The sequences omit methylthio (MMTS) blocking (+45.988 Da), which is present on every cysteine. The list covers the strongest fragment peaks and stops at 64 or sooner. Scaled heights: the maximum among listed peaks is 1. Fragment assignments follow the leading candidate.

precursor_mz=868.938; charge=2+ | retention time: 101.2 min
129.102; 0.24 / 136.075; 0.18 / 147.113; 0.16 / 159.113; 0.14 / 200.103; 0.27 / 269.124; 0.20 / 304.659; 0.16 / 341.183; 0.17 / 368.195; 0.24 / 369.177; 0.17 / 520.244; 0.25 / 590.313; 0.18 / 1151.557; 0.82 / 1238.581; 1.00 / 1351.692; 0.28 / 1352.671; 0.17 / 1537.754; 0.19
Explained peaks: 147.113 y1 +K, 590.313 y5, 1151.557 y10, 1238.581 y11 +S, 1351.692 y12 +I, 1537.754 y14 +SV, 200.103 b2 +QA, 129.102 y1-18, 269.124 b3-18, 368.195 b4-18, 369.177 b4-17
Best candidate: QASVISPSETFSENIK
Estimated confidence: 0.90
Mods: none; Molecular formula: C75H121N19O28; Monoisotopic mass: 1735.8628 Da; Share of listed intensity explained: 78%; Bonds covered: 6 of 15; Source protein: Probable phospholipid-transporting ATPase DNF3 (DNF3, Q12674); Protein positions: 692-707; Taxon: Saccharomyces cerevisiae; Measured neutral mass: 1735.861 Da; Stretches of unproven order: Q1-A2, S3-V4, P7-F11, S12-I15

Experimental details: The sample originates from Saccharomyces cerevisiae. Sample details: material: whole cell lysate, affinity pulldown eluate; medium: YPD; time: mid-exponential phase. Protease: trypsin. Instrument: Q Exactive.